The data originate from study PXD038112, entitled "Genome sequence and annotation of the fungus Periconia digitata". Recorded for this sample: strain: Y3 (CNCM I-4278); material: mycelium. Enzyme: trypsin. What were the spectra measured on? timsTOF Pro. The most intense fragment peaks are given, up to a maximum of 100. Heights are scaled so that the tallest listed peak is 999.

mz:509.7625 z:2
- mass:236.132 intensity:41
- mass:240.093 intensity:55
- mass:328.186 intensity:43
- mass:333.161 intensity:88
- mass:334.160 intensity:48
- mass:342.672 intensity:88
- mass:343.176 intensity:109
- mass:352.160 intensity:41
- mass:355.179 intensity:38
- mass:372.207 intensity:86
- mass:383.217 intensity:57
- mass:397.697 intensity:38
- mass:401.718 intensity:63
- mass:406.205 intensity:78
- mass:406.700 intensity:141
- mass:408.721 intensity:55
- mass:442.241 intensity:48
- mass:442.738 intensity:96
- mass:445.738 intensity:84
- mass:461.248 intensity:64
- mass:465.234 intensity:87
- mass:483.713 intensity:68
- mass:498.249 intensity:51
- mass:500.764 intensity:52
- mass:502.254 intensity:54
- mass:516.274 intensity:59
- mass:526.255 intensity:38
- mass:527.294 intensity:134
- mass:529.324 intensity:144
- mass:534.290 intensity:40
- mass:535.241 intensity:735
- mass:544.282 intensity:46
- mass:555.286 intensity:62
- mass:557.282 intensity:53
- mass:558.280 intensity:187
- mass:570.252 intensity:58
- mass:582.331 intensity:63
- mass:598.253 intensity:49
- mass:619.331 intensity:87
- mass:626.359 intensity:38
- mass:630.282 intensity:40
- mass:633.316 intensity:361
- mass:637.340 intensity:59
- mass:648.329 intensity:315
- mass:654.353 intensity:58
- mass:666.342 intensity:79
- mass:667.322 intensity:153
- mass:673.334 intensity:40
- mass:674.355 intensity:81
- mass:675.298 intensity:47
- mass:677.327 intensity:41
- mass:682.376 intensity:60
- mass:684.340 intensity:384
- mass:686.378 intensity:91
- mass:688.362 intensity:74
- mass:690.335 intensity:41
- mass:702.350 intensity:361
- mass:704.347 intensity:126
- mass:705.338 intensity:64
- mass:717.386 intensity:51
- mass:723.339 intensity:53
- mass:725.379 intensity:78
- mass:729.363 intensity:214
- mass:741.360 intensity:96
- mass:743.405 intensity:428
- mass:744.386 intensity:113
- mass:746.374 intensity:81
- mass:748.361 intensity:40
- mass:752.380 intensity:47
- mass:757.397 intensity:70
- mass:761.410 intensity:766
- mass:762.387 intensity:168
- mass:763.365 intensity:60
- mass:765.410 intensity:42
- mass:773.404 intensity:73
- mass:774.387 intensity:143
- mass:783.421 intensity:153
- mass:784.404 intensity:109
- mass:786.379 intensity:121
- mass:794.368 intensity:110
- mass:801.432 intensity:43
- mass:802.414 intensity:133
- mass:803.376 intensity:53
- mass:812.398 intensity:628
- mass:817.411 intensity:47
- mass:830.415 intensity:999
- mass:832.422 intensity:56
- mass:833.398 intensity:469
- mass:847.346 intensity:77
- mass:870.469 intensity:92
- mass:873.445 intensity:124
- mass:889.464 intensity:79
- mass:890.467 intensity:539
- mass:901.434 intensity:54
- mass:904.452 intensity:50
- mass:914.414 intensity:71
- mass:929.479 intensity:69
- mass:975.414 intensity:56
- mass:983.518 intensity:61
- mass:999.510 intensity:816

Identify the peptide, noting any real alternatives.
GAFGKPNGTVA (prob. 0.99)

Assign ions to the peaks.
y8++ 372.207
b9-H2O++ 406.700
y9++ 445.738
b5+ 461.248
parent-H2O++ 500.764
y6+ 558.280
y7+ 686.378
y8-H2O+ 725.379
b8+ 729.363
y8+ 743.405
a9+ 802.414
b9-H2O+ 812.398
b9+ 830.415
y9-NH3+ 873.445
y9+ 890.467
b10+ 929.479

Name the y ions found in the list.
y6, y7, y8 and y9.